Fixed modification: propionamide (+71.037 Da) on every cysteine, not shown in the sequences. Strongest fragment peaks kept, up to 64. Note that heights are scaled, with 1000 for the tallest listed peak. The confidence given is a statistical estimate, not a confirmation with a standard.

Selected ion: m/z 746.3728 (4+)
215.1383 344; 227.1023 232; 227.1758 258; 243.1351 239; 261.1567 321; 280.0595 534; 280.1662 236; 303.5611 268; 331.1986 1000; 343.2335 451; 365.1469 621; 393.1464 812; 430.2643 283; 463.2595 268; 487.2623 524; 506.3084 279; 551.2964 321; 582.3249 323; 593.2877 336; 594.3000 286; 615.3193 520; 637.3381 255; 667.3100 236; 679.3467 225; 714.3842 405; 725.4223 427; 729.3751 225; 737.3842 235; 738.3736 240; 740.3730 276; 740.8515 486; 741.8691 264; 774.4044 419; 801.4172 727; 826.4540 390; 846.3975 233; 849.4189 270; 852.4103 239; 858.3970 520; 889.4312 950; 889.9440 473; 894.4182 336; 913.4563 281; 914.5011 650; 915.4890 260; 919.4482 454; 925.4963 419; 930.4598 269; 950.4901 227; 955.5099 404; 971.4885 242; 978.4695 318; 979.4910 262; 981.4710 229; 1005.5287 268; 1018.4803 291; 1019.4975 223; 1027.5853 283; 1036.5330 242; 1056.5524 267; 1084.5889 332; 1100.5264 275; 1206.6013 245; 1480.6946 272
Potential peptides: {"QVPRPGFFFEPTVFTDVQ[Deamidated]DHMFIAR": "85%"}
Modifications: deamidation on Q18 | Explained intensity: 19% | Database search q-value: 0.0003 | Taxon: Bos taurus | Observed mass: 2981.462 Da
Labelled peaks:
215.1383 344 unassigned; 227.1023 232 unassigned; 227.1758 258 unassigned; 243.1351 239 unassigned; 261.1567 321 unassigned; 280.0595 534 unassigned; 280.1662 236 unassigned; 303.5611 268 unassigned; 331.1986 1000 unassigned; 343.2335 451 unassigned; 365.1469 621 unassigned; 393.1464 812 unassigned; 430.2643 283 unassigned; 463.2595 268 unassigned; 487.2623 524 unassigned; 506.3084 279 y4; 551.2964 321 unassigned; 582.3249 323 unassigned; 593.2877 336 y15³⁺; 594.3000 286 b10-H2O²⁺; 615.3193 520 unassigned; 637.3381 255 y5; 667.3100 236 y11²⁺; 679.3467 225 unassigned; 714.3842 405 unassigned; 725.4223 427 unassigned; 729.3751 225 unassigned; 737.3842 235 unassigned; 738.3736 240 unassigned; 740.3730 276 unassigned; 740.8515 486 y12²⁺; 741.8691 264 precursor-H2O⁴⁺; 774.4044 419 y6; 801.4172 727 unassigned; 826.4540 390 unassigned; 846.3975 233 unassigned; 849.4189 270 unassigned; 852.4103 239 unassigned; 858.3970 520 unassigned; 889.4312 950 y7; 889.9440 473 unassigned; 894.4182 336 unassigned; 913.4563 281 unassigned; 914.5011 650 unassigned; 915.4890 260 unassigned; 919.4482 454 unassigned; 925.4963 419 unassigned; 930.4598 269 unassigned; 950.4901 227 unassigned; 955.5099 404 unassigned; 971.4885 242 unassigned; 978.4695 318 unassigned; 979.4910 262 unassigned; 981.4710 229 unassigned; 1005.5287 268 unassigned; 1018.4803 291 y8; 1019.4975 223 unassigned; 1027.5853 283 unassigned; 1036.5330 242 unassigned; 1056.5524 267 unassigned; 1084.5889 332 unassigned; 1100.5264 275 y9-NH3; 1206.6013 245 unassigned; 1480.6946 272 y12

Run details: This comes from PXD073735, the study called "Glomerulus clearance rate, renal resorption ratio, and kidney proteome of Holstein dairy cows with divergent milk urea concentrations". The biological material was derived from Bos taurus. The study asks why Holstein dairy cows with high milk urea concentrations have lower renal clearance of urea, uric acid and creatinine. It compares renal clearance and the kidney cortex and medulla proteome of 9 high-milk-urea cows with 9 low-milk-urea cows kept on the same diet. Recorded for this sample: strain: German Holstein; material: kidney cortex and medulla; medium: total mixed ration, 15% crude protein. The enzyme used for digestion was trypsin. Mass spectrometer: Q Exactive HF.